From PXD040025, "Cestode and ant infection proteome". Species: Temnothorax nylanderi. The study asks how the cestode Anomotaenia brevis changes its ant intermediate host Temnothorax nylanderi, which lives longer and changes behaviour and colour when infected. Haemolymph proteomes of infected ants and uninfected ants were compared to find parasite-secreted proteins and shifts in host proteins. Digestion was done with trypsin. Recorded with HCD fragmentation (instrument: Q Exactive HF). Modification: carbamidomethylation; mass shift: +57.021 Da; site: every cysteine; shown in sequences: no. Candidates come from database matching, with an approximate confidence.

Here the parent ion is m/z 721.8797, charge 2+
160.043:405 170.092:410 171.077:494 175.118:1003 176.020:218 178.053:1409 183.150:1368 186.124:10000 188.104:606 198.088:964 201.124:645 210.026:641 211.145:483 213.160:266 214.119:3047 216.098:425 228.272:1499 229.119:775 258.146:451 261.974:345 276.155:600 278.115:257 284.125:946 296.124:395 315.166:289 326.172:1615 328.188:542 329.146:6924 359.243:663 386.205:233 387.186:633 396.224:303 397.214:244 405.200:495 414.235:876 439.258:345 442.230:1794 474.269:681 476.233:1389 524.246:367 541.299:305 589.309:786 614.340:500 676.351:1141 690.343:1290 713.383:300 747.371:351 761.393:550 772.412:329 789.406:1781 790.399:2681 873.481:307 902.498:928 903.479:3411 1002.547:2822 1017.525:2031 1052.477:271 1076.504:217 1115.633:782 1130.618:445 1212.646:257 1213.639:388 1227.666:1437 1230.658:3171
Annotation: 175.118 [y1 +R] | 359.243 [y3 +AI] | 474.269 [y4 +D] | 690.343 [y6 +TD] | 789.406 [y7 +V] | 902.498 [y8 +I] | 1017.525 [y9 +D] | 1130.618 [y10 +I] | 1227.666 [y11 +P] | 614.340 [y11(2+)] | 216.098 [b2 +QS] | 386.205 [y7-18(2+)] | 198.088 [b2-18] | 296.124 [b3-17] | 188.104 [a2]
Matches:
#1 QSPIDIVTDDAIR: 99%
Molecular formula: C61H103N17O23
Theoretical neutral mass: 1441.7413 Da
Error: +2.5 ppm
Explained intensity: 19%
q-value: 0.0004
Neutral mass: 1441.745 Da
Stretches of unproven order: Q1-S2, T8-D9, A11-I12